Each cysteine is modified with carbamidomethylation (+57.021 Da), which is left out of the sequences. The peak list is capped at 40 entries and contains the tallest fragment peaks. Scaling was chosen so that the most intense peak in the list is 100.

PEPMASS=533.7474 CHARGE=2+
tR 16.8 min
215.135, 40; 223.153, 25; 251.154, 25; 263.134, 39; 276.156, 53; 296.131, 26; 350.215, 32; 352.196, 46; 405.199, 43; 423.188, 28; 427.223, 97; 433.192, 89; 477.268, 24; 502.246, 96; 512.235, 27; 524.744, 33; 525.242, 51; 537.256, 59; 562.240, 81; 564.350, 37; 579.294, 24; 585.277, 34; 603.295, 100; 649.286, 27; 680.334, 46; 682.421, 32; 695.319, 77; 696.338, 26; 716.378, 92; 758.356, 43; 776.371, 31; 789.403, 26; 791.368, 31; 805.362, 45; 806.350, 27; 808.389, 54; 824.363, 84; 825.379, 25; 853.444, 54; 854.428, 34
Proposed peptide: ELESAHHPF
Reliability: 98%
Alternatives: none
Molecular formula: C48H67N13O15; Precursor mass error: -7.2 ppm; Intensity explained: 30%; Bond coverage: 4 of 8; Protein's organism: Homo sapiens; Observed mass: 1065.480 Da; Cleavage: one end was not made by the enzyme
Matched peaks:
a(2) 215.135
y(2) 263.134
internal SAHH 433.192
b(5)-H2O 512.235
precursor-H2O 2+ 524.744
precursor-NH3 2+ 525.242
y(4) 537.256
b(6)-H2O 649.286
y(6) 695.319
y(7)-H2O 806.350
y(7) 824.363

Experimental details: The analysed material came from Homo sapiens. The sample: material: esophagogastric junction tissue. The sample was digested using trypsin. Spectrometer: autoflex.